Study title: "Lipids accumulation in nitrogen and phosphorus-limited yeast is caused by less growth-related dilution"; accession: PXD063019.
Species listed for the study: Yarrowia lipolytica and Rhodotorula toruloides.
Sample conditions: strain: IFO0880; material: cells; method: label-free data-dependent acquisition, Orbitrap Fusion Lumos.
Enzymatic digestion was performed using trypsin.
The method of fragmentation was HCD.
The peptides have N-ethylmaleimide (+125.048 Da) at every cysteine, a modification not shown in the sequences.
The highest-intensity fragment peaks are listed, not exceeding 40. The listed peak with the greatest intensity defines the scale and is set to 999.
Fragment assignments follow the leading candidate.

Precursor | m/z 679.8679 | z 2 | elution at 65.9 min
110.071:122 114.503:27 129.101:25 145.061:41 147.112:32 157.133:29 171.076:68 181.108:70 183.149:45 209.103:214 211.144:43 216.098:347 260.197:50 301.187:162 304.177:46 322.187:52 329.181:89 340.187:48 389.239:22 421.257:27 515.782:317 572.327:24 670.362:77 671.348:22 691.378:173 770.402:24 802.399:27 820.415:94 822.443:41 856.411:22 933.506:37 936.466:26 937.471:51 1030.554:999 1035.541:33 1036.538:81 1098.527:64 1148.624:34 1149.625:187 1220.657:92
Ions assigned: 147.112 y1, 691.378 y6, 820.415 y7, 933.506 y8, 1030.554 y9, 515.782 y9++, 572.327 y10++, 145.061 b2, 216.098 b3, 329.181 b4, 129.101 y1-H2O, 301.187 a4, 183.149 IP-CO internal, 211.144 IP internal, 340.187 PIE internal
Peptide matches:
#1 SGAIPIEPFSVNK (prob. 99%)
Modifications: none
Elemental formula: C62H99N15O19
Mass error: -2.1 ppm
Organism: Rhodotorula toruloides
Stretches of unproven order: S1-G2, P8-N12
Probable second peptide in the scan: HALVDMSTIELK, charge 2, m/z 678.86; its peaks: 209.103 b2, 260.197 y2, 322.187 b3, 389.239 y3, 421.257 b4, 936.466 y8, 1035.541 y9, 1148.624 y10